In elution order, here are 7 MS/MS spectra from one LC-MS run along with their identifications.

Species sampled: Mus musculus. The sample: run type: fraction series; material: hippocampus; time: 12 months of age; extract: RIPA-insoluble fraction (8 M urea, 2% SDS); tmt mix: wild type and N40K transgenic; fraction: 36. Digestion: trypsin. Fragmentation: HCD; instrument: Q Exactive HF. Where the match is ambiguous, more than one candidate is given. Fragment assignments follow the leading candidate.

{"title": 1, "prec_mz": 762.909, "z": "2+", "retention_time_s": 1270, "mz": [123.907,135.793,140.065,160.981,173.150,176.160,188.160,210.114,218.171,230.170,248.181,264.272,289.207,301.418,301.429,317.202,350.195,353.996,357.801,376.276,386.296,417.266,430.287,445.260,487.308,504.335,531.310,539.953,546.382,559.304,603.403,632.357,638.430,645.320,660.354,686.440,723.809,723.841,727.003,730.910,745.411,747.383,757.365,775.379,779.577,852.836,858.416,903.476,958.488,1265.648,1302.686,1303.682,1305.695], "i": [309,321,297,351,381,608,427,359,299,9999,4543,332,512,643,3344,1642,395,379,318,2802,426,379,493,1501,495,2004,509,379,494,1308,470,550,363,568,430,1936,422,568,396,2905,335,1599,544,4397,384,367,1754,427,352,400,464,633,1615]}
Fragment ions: 376.28: y1+, 504.34: y2+, 603.40: y3+, 317.20: b1+, 445.26: b2+, 559.30: b3+, 660.35: b4+, 775.38: b5+, 487.31: y2-NH3+, 686.44: y4-CH4SO+, 757.37: b5-H2O+, 858.42: b6-CH4SO+, 289.21: a1+, 417.27: a2+, 531.31: a3+, 632.36: a4+, 747.38: a5+, 730.91: precursor-CH4SO++, 230.17: intact tag
Putative peptide: [TMT6plex]-SQNTDM[Oxidation]VQK[TMT6plex]
Est. probability: 99%
Other contenders: none
Intensity explained: 61%

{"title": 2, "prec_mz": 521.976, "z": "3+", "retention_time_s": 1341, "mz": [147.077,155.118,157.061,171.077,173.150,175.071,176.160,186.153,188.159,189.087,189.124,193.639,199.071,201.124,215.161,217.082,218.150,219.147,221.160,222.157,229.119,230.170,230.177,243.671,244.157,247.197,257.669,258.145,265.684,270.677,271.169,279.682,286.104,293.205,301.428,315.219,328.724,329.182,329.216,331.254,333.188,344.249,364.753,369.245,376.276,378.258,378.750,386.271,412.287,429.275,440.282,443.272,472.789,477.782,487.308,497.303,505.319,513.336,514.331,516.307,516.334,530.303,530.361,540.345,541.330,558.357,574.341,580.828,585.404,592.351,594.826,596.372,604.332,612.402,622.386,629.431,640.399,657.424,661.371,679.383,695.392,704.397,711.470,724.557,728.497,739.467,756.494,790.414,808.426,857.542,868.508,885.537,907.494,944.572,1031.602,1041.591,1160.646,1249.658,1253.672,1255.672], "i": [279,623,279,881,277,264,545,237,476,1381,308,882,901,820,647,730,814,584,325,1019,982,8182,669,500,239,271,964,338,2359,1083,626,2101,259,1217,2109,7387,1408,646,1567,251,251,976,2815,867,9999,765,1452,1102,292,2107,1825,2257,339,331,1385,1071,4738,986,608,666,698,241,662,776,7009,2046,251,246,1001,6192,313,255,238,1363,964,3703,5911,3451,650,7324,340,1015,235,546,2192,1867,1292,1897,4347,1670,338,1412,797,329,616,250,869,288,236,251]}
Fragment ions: 376.28: y1+, 505.32: y2+, 592.35: y3+, 679.38: y4+, 808.43: y5+, 907.49: y6+, 386.27: b1+, 193.64: b1++, 558.36: b3+, 279.68: b3++, 657.42: b4+, 329.22: b4++, 756.49: b5+, 378.75: b5++, 885.54: b6+, 443.27: b6++, 530.30: b8++, 594.83: b9++, 487.31: y2-H2O+, 244.16: y2-H2O++, 574.34: y3-H2O+, 661.37: y4-H2O+, 790.41: y5-H2O+, 1160.65: y9-H2O+, 580.83: y9-H2O++, 440.28: b2-NH3+, 540.35: b3-H2O+, 541.33: b3-NH3+, 270.68: b3-H2O++, 271.17: b3-NH3++, 640.40: b4-NH3+, 739.47: b5-NH3+, 868.51: b6-NH3+, 477.78: b7-H2O++, 1041.59: b8-H2O+, 530.36: a3+, 629.43: a4+, 728.50: a5+, 857.54: a6+, 147.08: int. SS-CO, 157.06: int. SS-H2O, 175.07: int. SS, 189.09: int. ES-CO, 199.07: int. ES-H2O, 201.12: int. TV, 217.08: int. ES, 229.12: int. VE, 230.17: intact tag
Putative peptide: [TMT6plex]-RATVVESSEK[TMT6plex]
Est. probability: 99%
Other contenders: none
Intensity explained: 69%

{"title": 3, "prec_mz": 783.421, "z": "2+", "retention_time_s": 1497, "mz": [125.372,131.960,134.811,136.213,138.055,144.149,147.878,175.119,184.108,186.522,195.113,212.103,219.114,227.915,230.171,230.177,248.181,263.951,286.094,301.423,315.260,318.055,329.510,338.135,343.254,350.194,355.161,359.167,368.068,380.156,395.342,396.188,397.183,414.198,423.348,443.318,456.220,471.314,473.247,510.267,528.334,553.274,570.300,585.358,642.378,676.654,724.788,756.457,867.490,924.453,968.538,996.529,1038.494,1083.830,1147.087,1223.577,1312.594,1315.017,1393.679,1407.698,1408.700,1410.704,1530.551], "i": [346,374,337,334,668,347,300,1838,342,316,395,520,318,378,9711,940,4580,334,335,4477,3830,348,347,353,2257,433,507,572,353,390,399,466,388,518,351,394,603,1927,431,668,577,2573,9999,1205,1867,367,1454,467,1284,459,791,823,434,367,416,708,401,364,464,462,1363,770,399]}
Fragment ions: 175.12: y1+, 473.25: y4+, 570.30: y5+, 924.45: y8+, 1038.49: y10+, 1223.58: y12+, 343.25: b1+, 471.31: b2+, 528.33: b3+, 585.36: b4+, 642.38: b5+, 867.49: b7+, 996.53: b8+, 359.17: y3-NH3+, 456.22: y4-NH3+, 553.27: y5-NH3+, 315.26: a1+, 443.32: a2+, 968.54: a8+, 184.11: int. PN-CO, 195.11: int. PP, 212.10: int. PN, 355.16: int. PQE, 396.19: int. PPNS, 230.17: intact tag
Putative peptide: [TMT6plex]-LQGGGPQEPPNSR
Est. probability: 90%
Other contenders: none
Intensity explained: 63%

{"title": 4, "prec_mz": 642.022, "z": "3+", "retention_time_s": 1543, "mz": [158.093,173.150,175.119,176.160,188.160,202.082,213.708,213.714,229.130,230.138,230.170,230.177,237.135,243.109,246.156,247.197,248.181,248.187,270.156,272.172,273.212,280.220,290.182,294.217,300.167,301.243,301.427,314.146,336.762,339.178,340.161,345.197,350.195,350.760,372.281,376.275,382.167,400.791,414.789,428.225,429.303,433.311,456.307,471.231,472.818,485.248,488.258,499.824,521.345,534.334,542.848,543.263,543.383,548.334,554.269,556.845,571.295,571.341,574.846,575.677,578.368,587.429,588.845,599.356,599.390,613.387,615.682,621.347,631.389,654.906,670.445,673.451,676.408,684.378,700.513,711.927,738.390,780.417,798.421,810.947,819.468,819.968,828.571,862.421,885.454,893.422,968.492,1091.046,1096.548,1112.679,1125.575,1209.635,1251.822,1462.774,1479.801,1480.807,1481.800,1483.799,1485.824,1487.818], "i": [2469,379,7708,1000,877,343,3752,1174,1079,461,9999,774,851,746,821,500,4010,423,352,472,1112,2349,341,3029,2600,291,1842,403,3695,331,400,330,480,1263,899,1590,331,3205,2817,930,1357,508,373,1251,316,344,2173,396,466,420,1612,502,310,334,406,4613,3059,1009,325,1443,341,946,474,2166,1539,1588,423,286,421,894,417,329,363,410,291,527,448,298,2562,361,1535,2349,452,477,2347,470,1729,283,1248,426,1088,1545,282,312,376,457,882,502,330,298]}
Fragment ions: 175.12: y1+, 246.16: y2+, 488.26: y4+, 862.42: y7+, 587.43: b1+, 294.22: b1++, 700.51: b2+, 350.76: b2++, 828.57: b3+, 414.79: b3++, 588.85: b6++, 158.09: y1-NH3+, 229.13: y2-NH3+, 471.23: y4-NH3+, 571.30: y5-CH4SO+, 684.38: y6-CH4SO+, 798.42: y7-CH4SO+, 885.45: y8-CH4SO+, 1112.68: b6-CH4SO+, 314.15: int. NQA, 230.17: intact tag
Putative peptide: [TMT6plex]-K[TMT6plex]IQM[Oxidation]SNLM[Oxidation]NQAR
Est. probability: 99%
Other contenders: none
Intensity explained: 37%

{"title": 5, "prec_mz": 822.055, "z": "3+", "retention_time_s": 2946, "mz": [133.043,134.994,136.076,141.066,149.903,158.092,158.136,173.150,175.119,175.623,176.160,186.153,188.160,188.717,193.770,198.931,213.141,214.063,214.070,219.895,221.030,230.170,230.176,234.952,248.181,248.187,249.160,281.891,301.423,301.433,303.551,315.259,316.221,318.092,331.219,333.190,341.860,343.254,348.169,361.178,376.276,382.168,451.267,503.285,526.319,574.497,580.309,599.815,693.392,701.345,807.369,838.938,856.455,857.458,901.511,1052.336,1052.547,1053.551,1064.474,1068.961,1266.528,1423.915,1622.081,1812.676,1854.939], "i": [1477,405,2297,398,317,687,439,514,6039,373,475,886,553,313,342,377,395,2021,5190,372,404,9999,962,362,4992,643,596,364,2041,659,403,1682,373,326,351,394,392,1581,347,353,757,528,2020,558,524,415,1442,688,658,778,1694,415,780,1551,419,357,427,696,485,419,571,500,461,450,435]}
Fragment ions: 175.12: y1+, 451.27: y3+, 580.31: y4+, 693.39: y5+, 856.46: y6+, 599.82: y9++, 343.25: b1+, 503.29: b2+, 807.37: b5+, 1064.47: b8+, 1266.53: b10+, 158.09: y1-NH3+, 1052.55: y8-NH3+, 315.26: a1+, 318.09: int. DSD, 133.04: imm C(cam), 136.08: imm Y, 230.17: intact tag
Putative peptide: [TMT6plex]-LC[Carbamidomethyl]SC[Carbamidomethyl]GAADSDEGRYIEYIR
Est. probability: 99%
Other contenders: none
Intensity explained: 48%

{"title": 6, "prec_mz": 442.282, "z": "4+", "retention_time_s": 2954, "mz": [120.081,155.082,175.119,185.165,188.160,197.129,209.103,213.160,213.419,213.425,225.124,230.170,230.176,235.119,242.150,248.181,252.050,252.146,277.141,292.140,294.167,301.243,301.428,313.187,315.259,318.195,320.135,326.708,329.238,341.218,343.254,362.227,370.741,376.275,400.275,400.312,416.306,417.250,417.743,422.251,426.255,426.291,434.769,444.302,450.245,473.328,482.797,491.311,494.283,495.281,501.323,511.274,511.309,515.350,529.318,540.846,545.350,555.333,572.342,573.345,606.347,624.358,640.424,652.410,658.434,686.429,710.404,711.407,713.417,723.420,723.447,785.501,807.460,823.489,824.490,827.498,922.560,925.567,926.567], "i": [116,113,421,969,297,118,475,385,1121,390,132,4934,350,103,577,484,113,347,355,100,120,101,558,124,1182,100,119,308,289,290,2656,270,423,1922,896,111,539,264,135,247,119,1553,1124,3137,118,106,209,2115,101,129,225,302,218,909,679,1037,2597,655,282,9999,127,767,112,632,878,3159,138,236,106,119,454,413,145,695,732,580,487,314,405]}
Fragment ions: 376.28: y1+, 370.74: y4++, 434.77: y5++, 491.31: y6++, 540.85: y7++, 343.25: b1+, 444.30: b2+, 573.35: b3+, 686.43: b4+, 785.50: b5+, 515.35: y2-NH3+, 652.41: y3-NH3+, 326.71: y3-NH3++, 723.45: y4-NH3+, 362.23: y4-NH3++, 426.26: y5-NH3++, 482.80: y6-NH3++, 426.29: b2-H2O+, 555.33: b3-H2O+, 315.26: a1+, 416.31: a2+, 545.35: a3+, 658.43: a4+, 185.17: int. LV-CO, 209.10: int. AH, 213.16: int. LV, 242.15: int. LQ, 294.17: int. HR, 313.19: int. LQA, 341.22: int. VLQ, 450.25: int. LQAH, 230.17: intact tag
Putative peptide: [TMT6plex]-LTELVLQAHRK[TMT6plex]
Est. probability: 99%
Other contenders: none
Intensity explained: 75%

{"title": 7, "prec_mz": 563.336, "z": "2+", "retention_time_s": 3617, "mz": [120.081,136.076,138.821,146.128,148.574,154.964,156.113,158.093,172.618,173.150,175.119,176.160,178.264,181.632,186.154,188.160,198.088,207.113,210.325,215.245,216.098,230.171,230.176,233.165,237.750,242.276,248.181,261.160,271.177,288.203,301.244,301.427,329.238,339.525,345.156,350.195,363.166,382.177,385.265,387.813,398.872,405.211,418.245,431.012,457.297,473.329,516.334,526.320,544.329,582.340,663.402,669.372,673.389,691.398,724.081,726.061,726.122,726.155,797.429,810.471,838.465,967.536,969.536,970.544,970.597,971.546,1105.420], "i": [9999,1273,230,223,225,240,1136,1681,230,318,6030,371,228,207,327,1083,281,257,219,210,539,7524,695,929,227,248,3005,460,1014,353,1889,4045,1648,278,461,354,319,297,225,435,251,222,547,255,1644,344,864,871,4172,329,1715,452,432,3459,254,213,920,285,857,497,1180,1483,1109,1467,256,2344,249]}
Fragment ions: 175.12: y1+, 288.20: y2+, 582.34: y4+, 669.37: y5+, 797.43: y6+, 329.24: b1+, 457.30: b2+, 544.33: b3+, 691.40: b4+, 838.47: b5+, 158.09: y1-NH3+, 271.18: y2-NH3+, 418.25: y3-NH3+, 526.32: b3-H2O+, 673.39: b4-H2O+, 301.24: a1+, 516.33: a3+, 663.40: a4+, 810.47: a5+, 198.09: int. QS-H2O, 216.10: int. QS, 233.17: int. FL-CO, 261.16: int. FL, 345.16: int. QSF-H2O, 363.17: int. QSF, 382.18: int. SFF, 120.08: imm F, 230.17: intact tag
Putative peptide: [TMT6plex]-VQSFFLR
Est. probability: 99%
Other contenders: none
Intensity explained: 66%